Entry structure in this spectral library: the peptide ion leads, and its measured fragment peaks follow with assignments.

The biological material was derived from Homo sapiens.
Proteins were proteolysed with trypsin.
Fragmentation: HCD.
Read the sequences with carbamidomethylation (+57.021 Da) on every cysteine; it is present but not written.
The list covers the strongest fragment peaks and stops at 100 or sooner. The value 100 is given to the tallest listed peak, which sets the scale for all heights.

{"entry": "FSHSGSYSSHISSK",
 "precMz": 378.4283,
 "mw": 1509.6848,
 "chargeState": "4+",
 "productMz": [110.071, 117.066, 119.049, 120.081, 122.009, 129.102, 130.086, 130.096, 136.076, 136.086, 145.061, 147.113, 152.082, 162.091, 166.061, 167.092, 175.120, 179.092, 183.149, 195.087, 197.103, 206.126, 207.087, 208.071, 216.134, 223.108, 223.155, 225.076, 225.098, 232.093, 234.144, 237.122, 244.165, 248.161, 251.102, 251.149, 255.145, 256.152, 264.109, 265.117, 270.192, 272.171, 274.187, 276.110, 286.163, 289.160, 294.118, 312.129, 319.172, 320.172, 321.177, 329.679, 330.186, 338.181, 346.645, 347.152, 357.192, 369.149, 373.198, 384.235, 420.198, 421.165, 425.213, 426.203, 434.260, 442.276, 443.272, 443.533, 449.207, 449.543, 453.258, 454.726, 455.213, 456.685, 465.687, 466.240, 471.267, 478.191, 498.245, 509.273, 526.755, 527.249, 535.212, 561.264, 570.269, 571.315, 585.245, 603.249, 619.239, 655.300, 658.348, 659.369, 688.267, 745.382, 756.423],
 "intensity": [38, 1, 1, 100, 1, 21, 10, 1, 32, 1, 3, 10, 3, 2, 3, 3, 5, 3, 3, 3, 4, 1, 3, 4, 1, 6, 4, 1, 28, 1, 5, 10, 3, 1, 1, 1, 1, 1, 1, 2, 1, 9, 5, 1, 5, 4, 3, 7, 2, 2, 12, 3, 1, 2, 4, 1, 1, 1, 7, 1, 3, 4, 3, 3, 10, 3, 1, 1, 5, 5, 1, 4, 9, 1, 3, 3, 1, 3, 1, 1, 2, 1, 6, 1, 4, 4, 1, 1, 1, 2, 4, 6, 3, 7, 3],
 "ann": ["H immonium", "internal SG-CO", "", "F immonium", "", "y1-H2O", "y1-NH3", "", "Y immonium", "", "internal SG", "y1", "", "", "", "", "", "", "", "", "internal SH-CO", "", "internal SH-H2O", "", "y2-H2O", "internal SY-CO", "internal HI-CO", "", "internal SH", "internal SGS", "y2", "", "", "", "internal SY", "internal HI", "", "", "", "", "", "", "", "", "y5++", "", "internal SHS-H2O", "internal SHS", "", "internal SHI-H2O", "y3", "y6++", "", "internal SHI", "", "", "", "internal SHSG", "y7++", "", "", "", "internal SSHI", "y12+++", "y4", "", "", "", "", "", "", "y8++", "y13+++", "", "", "", "", "", "y9++", "", "y10++", "", "", "y11-H2O++", "y11++", "y5", "b6-H2O", "b6", "", "", "y6", "", "", "y7", ""]}
Match probability: 0.99

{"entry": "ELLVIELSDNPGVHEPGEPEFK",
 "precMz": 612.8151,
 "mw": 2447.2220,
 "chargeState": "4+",
 "productMz": [101.071, 102.055, 104.053, 110.071, 120.081, 129.102, 130.065, 130.086, 133.043, 136.076, 137.116, 143.118, 147.113, 155.082, 155.128, 156.077, 157.133, 159.091, 171.113, 173.093, 173.128, 175.119, 183.113, 183.149, 185.128, 185.165, 187.072, 187.107, 187.144, 197.129, 199.181, 201.088, 201.123, 203.066, 207.111, 211.108, 211.144, 213.160, 215.139, 225.123, 227.102, 227.175, 229.118, 231.114, 233.164, 235.105, 243.134, 244.092, 249.123, 251.151, 261.159, 288.203, 294.181, 300.150, 310.213, 330.181, 338.207, 342.201, 356.217, 357.067, 358.178, 376.713, 402.199, 409.282, 437.276, 441.551, 455.287, 457.255, 520.275, 535.253, 542.280, 544.280, 568.376, 584.333, 585.824, 601.318, 661.821, 664.315, 665.326, 697.417, 703.368, 718.841, 719.346, 740.352, 752.422, 776.359, 803.391, 811.859, 819.872, 836.354, 867.441, 868.417, 876.411, 882.422, 913.504, 931.934, 932.436, 940.932, 984.534, 1069.488],
 "intensity": [11, 49, 13, 31, 100, 30, 16, 12, 5, 74, 17, 18, 25, 6, 8, 9, 11, 37, 12, 8, 19, 15, 14, 14, 19, 37, 6, 8, 14, 23, 18, 6, 27, 7, 5, 6, 10, 25, 77, 14, 9, 13, 15, 6, 7, 8, 68, 5, 9, 7, 6, 9, 25, 5, 5, 18, 21, 8, 22, 6, 8, 16, 6, 9, 17, 8, 19, 25, 26, 7, 7, 13, 8, 7, 5, 5, 48, 5, 6, 11, 9, 12, 12, 5, 16, 13, 31, 5, 30, 6, 10, 8, 17, 6, 18, 5, 16, 8, 5, 11],
 "ann": ["", "a1", "", "H immonium", "F immonium", "y1-H2O", "", "y1-NH3", "", "", "", "", "y1", "internal PG", "", "", "", "", "", "", "internal LS-CO", "", "internal LS-H2O", "", "", "internal LV-CO", "internal GE", "", "", "", "internal LL-CO", "", "internal LS", "internal SD", "", "", "", "internal LV", "a2", "b2-H2O", "internal EP", "internal LL", "", "", "", "", "b2", "", "", "", "", "", "y2", "", "", "", "b3-H2O", "internal VIE", "b3", "", "", "", "y7++", "", "b4-H2O", "y12+++", "b4", "", "y4", "y9++", "", "", "b5", "", "", "", "y12++", "", "y18+++", "b6", "", "y13++", "y13++ iso1", "", "", "y14++", "y7", "", "y15++", "", "", "", "y16++", "", "", "y17-H2O++", "y8", "y17++", "", "y9"]}
Match probability: 0.99